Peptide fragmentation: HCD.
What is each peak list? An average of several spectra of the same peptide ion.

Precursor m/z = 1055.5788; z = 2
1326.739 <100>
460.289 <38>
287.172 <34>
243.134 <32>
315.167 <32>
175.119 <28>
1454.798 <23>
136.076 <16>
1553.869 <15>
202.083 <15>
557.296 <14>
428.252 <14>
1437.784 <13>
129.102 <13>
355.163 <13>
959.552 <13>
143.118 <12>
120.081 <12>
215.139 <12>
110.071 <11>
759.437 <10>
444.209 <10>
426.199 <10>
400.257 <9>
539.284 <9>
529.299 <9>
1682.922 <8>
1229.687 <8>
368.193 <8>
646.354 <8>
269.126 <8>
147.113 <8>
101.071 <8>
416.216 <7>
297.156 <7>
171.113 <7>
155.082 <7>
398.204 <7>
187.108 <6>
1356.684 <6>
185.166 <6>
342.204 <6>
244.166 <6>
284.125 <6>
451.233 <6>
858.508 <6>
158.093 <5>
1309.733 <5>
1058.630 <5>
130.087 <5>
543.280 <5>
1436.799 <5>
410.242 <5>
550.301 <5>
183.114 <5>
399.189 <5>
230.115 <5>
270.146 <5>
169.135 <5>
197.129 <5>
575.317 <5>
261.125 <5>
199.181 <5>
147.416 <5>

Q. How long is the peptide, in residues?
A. 21 residues long.

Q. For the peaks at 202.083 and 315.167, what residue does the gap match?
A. With a residue mass of 113.084, leucine or isoleucine (L/I) matches the gap of 113.084.

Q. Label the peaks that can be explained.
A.
y1 +R: 175.12
y4 +TAI: 460.29
y5 +D: 575.32
y6 +A: 646.35
y7 +L: 759.44
y8 +V: 858.51
y9 +T: 959.55
y10 +V: 1058.63
y12 +GN: 1229.69
y13 +P: 1326.74
y14 +Q: 1454.80
y15 +V: 1553.87
y16 +E: 1682.92
b3 +SGG: 202.08
b4 +I: 315.17
b5 +L: 428.25
b6 +E: 557.30
y1-17: 158.09
y14-18: 1436.80
y14-17: 1437.78
b4-18: 297.16
b5-18: 410.24
b6-18: 539.28
a4: 287.17
a5: 400.26
a6: 529.30
int(GI-28): 143.12
int(PG): 155.08
int(GI): 171.11
int(LE-28): 215.14
int(LE): 243.13
int(PGN): 269.13
int(LEV): 342.20
int(PGNV): 368.19
immonium Q: 101.07

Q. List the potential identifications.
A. SGGILEVQPGNVTVLADTAIR
Confidence: confident, 99%